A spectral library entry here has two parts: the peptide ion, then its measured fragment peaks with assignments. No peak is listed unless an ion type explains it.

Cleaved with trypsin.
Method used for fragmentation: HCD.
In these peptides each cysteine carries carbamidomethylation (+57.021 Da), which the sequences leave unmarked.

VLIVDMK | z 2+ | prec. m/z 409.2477
```text
    86.097/1000 (immonium L/I)
    104.053/40 (immonium M)
    129.102/242 (y1-18)
    130.087/76 (y1-17)
    147.113/276 (y1)
    185.165/651 (a2)
    199.181/81 (int(LI-28))
    213.160/267 (b2)
    227.177/30 (int(LI))
    278.154/347 (y2)
    328.187/174 (int(IVD))
    393.182/183 (y3)
    492.251/222 (y4)
    605.335/434 (y5)
    718.420/143 (y6)
```
Assignment confidence: 0.99

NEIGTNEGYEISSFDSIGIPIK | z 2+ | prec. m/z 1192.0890
```text
    183.150/180 (int(IP-28))
    211.145/102 (int(IP))
    216.098/203 (a2)
    226.083/141 (b2-18)
    244.093/741 (b2)
    357.178/209 (b3)
    357.250/1000 (y3)
    386.203/75 (int(IGTN))
    402.162/112 (int(GTNE))
    497.239/62 (b5-18)
    515.247/88 (b5)
    527.358/333 (y5)
    727.468/143 (y7)
    842.508/71 (y8)
    989.560/139 (y9)
    1076.597/81 (y10)
    1145.600/72 (y11-18)
    1163.637/563 (y11)
    1276.717/243 (y12)
    1405.768/269 (y13)
    1568.832/108 (y14)
    1625.838/380 (y15)
    1754.893/186 (y16)
    1868.932/137 (y17)
    2026.962/161 (b19)
```
Assignment confidence: 0.99

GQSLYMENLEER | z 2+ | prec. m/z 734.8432
```text
    158.094/50 (a2)
    169.061/271 (b2-17)
    173.129/151 (int(SL-28))
    175.119/230 (y1)
    186.088/421 (b2)
    198.088/39 (int(QS-18))
    201.124/84 (int(SL))
    216.097/43 (int(QS))
    228.135/38 (int(NL))
    244.093/36 (int(EN))
    255.109/404 (b3-18)
    256.095/78 (b3-17)
    273.120/306 (b3)
    304.164/168 (y2)
    364.187/69 (int(SLY))
    368.194/98 (b4-18)
    415.195/30 (y3-18)
    433.207/57 (y3)
    546.291/41 (y4)
    643.301/46 (y5-17)
    660.331/215 (y5)
    771.370/41 (y6-18)
    789.373/386 (y6)
    920.415/840 (y7)
    1066.458/38 (y8-17)
    1083.479/1000 (y8)
    1196.563/297 (y9)
    1283.595/499 (y10)
```
Assignment confidence: 0.99

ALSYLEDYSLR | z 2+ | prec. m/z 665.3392
```text
    157.134/539 (a2)
    173.129/1000 (int(LS-28))
    175.119/121 (y1)
    185.129/275 (b2)
    201.124/333 (int(LS))
    223.109/247 (int(SY-28))
    243.134/48 (int(LE))
    251.103/85 (int(SY))
    254.151/124 (b3-18)
    272.161/119 (b3)
    346.179/64 (int(LSY-18))
    364.186/88 (int(LSY))
    375.232/46 (y3)
    417.211/72 (b4-18)
    435.222/50 (b4)
    538.302/207 (y4)
    653.317/192 (y5)
    782.366/526 (y6)
    895.453/516 (y7)
    1058.524/252 (y8)
    1145.546/623 (y9)
```
Assignment confidence: 0.99

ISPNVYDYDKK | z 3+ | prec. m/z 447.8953
```text
    147.113/695 (y1)
    167.080/154 (int(SP-18))
    173.129/876 (a2)
    184.108/220 (int(PN-28))
    185.093/172 (int(SP))
    201.123/448 (b2)
    212.103/1000 (int(PN))
    275.208/398 (y2)
    277.153/148 (y4^2+)
    311.173/381 (int(PNV))
    381.188/161 (y9^3+)
    381.524/204 (y9^3+ M+1)
    390.241/208 (y3)
    553.298/339 (y4)
    571.281/247 (y9^2+)
    668.329/354 (y5)
    831.392/610 (y6)
    930.461/364 (y7)
    1044.507/249 (y8)
```
Assignment confidence: 0.99